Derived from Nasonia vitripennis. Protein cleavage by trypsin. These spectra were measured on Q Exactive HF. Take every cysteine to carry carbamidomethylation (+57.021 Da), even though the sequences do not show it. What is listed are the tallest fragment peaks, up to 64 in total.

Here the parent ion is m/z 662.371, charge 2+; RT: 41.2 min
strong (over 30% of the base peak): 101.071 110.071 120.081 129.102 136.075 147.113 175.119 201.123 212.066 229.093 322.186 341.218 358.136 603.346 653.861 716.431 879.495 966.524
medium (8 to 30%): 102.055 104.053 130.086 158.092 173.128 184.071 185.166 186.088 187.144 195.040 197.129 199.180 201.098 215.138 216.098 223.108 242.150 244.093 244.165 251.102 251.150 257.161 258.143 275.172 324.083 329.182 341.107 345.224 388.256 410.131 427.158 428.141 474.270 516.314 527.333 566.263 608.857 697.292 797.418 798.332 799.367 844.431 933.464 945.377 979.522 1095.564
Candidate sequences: {"RGSLIPPEELGR": "90%"}
Modified residues: none; Calculated monoisotopic mass: 1322.7306 Da; Matched intensity: 12%; Backbone bonds with an ion: 4 of 11; Residues the ladder does not order: R1-I5, P6-E8, L10-G11
Matched peaks: 175.12 [y1] | 653.86 [precursor-17(2+)] | 102.06 [Imm-E] | 345.22 [y3] | 527.33 [b5] | 797.42 [y7] | 979.52 [b9] | 158.09 [y1-17] | 474.27 [y4]